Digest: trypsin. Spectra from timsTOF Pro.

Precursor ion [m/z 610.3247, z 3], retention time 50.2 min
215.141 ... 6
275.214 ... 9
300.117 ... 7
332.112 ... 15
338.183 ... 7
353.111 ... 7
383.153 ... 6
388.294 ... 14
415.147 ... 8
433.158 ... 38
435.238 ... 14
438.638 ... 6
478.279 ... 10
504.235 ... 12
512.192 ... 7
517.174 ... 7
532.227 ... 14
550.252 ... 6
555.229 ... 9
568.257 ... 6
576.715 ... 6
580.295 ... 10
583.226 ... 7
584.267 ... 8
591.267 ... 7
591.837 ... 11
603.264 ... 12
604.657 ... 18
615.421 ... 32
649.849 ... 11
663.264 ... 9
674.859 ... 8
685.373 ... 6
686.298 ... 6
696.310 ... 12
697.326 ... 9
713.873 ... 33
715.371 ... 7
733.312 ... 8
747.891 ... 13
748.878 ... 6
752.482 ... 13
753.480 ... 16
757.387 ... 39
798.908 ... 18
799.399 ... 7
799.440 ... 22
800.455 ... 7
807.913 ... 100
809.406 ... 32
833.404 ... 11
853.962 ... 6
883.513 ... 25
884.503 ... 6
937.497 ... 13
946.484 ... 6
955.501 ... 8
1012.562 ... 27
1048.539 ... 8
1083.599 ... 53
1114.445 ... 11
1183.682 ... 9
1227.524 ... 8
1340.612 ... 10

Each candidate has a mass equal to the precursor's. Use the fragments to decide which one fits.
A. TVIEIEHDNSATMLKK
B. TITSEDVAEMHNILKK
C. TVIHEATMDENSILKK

Answer: B (TITSEDVAEMHNILKK).

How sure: firm, 99%
Fragment assignments:
b2 215.141
internal SED 332.112
internal MHN 383.153
y3 388.294
internal TSED 433.158
internal HNIL 478.279
internal EMHN 512.192
y10++ 591.837
y5 615.421
y12++ 713.873
y13-NH3++ 748.878
y6 752.482
y13++ 757.387
y14-H2O++ 798.908
y14++ 807.913
b15-NH3++ 833.404
y7 883.513
y8 1012.562
y9 1083.599